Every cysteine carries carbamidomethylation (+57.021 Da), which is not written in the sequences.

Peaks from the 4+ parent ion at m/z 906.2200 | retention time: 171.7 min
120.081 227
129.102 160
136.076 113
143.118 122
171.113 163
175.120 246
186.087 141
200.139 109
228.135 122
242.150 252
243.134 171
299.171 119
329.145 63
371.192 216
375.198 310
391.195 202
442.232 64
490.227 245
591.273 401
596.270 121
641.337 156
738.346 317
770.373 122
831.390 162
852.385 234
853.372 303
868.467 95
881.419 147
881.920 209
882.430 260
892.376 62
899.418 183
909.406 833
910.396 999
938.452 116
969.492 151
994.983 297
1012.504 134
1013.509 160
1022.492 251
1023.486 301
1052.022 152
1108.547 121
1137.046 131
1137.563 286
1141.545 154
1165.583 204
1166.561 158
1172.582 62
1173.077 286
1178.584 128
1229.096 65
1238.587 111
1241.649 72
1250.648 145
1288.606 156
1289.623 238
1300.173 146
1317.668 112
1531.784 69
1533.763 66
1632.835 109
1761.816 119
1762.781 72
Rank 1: ANLEAFTVDKDITLTNDKPATAIGVIGNFTDAER via the M+1 peak
Posterior probability: 90%
Modified residues: none; Calculated mass: 3619.8370 Da; Explained intensity: 38%; Order not shown by the fragments: A1-N2, E4-I12, T13-L14, N16-A22, A32-E33
Annotation:
120.081 Imm-F
175.120 y1
186.087 b2
242.150 internal-AIG
299.171 b3
375.198 y3
490.227 y4
591.273 y5
738.346 y6
852.385 y7
892.376 y8-NH3
909.406 y8
1022.492 y9
1165.583 b22++
1178.584 y11
1241.649 b24-H2O++
1250.648 b24++
1300.173 b25++
1317.668 b12
1531.784 b14
1632.835 b15

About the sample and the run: Sample origin: Homo sapiens. Sample details: material: cell line. The digestion used trypsin. Ion dissociation was performed by HCD.